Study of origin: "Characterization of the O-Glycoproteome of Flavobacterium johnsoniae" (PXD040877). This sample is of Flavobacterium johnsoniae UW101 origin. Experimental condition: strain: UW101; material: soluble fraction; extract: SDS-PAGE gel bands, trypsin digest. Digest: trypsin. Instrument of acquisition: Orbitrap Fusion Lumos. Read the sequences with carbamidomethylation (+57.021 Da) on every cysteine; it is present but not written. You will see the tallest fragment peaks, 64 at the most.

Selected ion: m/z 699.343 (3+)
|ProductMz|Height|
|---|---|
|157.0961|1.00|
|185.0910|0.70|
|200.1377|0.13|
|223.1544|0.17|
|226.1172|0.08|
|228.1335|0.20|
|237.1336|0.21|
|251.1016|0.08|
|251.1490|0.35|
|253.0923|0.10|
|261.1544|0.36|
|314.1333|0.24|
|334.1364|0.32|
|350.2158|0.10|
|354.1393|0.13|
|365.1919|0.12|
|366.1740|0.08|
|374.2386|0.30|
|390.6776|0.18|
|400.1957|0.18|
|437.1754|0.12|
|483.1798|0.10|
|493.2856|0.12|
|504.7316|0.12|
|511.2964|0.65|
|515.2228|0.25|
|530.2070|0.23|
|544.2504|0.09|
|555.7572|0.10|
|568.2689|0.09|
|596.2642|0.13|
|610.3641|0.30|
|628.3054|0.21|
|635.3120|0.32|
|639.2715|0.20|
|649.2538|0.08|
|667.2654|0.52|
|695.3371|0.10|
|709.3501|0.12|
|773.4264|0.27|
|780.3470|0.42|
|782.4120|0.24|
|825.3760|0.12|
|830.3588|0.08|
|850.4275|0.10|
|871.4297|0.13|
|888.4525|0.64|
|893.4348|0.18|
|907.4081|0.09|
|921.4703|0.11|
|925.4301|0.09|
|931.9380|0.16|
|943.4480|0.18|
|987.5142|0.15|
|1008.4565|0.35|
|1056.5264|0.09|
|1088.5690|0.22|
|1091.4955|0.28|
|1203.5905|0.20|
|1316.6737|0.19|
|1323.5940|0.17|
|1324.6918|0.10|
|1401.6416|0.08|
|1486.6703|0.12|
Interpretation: [Delta:H(2)C(2)]-SAETDHLLDTVDYVHLNK (good)
Share of listed intensity explained: 79%
Source protein: 7,8-dihydroneopterin aldolase (Fjoh_1014, A5FL68)
Organism: Flavobacterium johnsoniae
Precursor neutral mass: 2095.007 Da
Residues whose order the peaks leave open: S1-A2, T4-D5, N17-K18
Fragment assignments: 157.0961: a2, 185.0910: b2, 200.1377: int(LN-CO), 223.1544: int(HL-CO), 228.1335: int(LN), 237.1336: int(VH), 251.1490: int(HL), 253.0923: int(DH), 261.1544: y2, 314.1333: b3, 334.1364: b6++, 350.2158: int(VHL), 354.1393: int(TDH), 365.1919: int(HLN), 366.1740: int(DHL), 374.2386: y3, 390.6776: b7++, 400.1957: int(YVH), 483.1798: int(ETDH), 493.2856: y4-H2O, 504.7316: b9++, 511.2964: y4, 515.2228: int(DYVH), 530.2070: b5, 610.3641: y5, 639.2715: a6, 649.2538: b6-H2O, 667.2654: b6, 773.4264: y6, 780.3470: b7, 871.4297: y7-NH3, 888.4525: y7, 893.4348: b8, 987.5142: y8, 1008.4565: b9, 1088.5690: y9, 1091.4955: b10-H2O, 1203.5905: y10, 1316.6737: y11, 1323.5940: b12, 1486.6703: b13